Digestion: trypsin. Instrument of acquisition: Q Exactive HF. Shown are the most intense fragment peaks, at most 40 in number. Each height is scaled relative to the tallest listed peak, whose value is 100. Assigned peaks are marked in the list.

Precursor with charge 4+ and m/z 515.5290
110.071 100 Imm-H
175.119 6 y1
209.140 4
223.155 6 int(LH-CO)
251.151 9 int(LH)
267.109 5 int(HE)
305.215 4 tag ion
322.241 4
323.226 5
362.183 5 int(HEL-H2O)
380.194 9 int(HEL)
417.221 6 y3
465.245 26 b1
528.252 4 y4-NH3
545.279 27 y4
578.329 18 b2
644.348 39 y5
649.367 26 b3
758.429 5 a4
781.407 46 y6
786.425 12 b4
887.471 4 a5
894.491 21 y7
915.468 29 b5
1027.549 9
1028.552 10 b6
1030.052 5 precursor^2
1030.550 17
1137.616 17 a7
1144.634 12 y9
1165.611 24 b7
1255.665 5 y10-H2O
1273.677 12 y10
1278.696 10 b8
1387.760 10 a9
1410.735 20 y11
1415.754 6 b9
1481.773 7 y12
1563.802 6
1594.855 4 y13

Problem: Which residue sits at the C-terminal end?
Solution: That is arginine (R).

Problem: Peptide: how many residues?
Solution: 14 residues in total.

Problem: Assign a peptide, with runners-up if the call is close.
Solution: (tmtpro)-C(cam)LAHELHLHVQQNR
Probability correct: 0.99

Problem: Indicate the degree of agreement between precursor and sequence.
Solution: m/z calculated: 515.5289. Resulting error: +0.1 ppm.